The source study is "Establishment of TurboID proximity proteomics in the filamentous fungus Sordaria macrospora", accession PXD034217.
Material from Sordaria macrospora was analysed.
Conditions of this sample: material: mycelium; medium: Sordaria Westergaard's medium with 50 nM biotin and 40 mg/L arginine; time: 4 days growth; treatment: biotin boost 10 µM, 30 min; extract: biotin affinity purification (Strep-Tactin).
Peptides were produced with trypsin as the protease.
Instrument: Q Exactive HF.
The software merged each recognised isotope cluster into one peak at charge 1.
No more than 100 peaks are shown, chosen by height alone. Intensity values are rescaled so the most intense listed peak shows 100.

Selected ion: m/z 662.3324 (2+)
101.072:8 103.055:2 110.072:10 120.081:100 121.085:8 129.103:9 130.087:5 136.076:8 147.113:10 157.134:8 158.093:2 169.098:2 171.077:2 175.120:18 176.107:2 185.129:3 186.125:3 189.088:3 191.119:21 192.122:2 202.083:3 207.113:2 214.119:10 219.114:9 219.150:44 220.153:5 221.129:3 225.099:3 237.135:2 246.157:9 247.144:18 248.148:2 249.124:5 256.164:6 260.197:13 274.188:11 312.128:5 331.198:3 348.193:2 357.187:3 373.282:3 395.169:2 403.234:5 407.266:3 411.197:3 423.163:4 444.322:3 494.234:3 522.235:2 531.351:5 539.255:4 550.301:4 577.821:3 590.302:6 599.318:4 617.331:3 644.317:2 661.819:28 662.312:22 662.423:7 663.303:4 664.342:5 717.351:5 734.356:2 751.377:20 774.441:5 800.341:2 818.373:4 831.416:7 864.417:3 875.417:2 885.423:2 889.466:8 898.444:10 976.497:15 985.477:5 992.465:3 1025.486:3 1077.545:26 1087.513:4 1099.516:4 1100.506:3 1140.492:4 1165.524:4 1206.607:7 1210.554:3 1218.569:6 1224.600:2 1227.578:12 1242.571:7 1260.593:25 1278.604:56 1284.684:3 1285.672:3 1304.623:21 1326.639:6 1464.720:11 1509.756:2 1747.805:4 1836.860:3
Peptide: VFTSDNESAILK [strong, 90%]
Formula: C58H94N14O21 | Calculated monoisotopic mass: 1322.6718 Da | Precursor error: -16.3 ppm | Cleavages seen: 9 of 11 | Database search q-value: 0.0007 | Organism: Sordaria macrospora | Precursor neutral mass: 1322.650 Da | Order taken from the database: V1-F2, N6-E7
Fragment annotation:
147.113 → y1
260.197 → y2
373.282 → y3
444.322 → y4
531.351 → y5
774.441 → y7
889.466 → y8
976.497 → y9
1077.545 → y10
247.144 → b2
348.193 → b3
129.103 → y1-H2O
130.087 → y1-NH3
1206.607 → y11-H2O
219.150 → a2
120.081 → F immonium
121.085 → F immonium isotope
220.153 → a2 isotope
248.148 → b2 isotope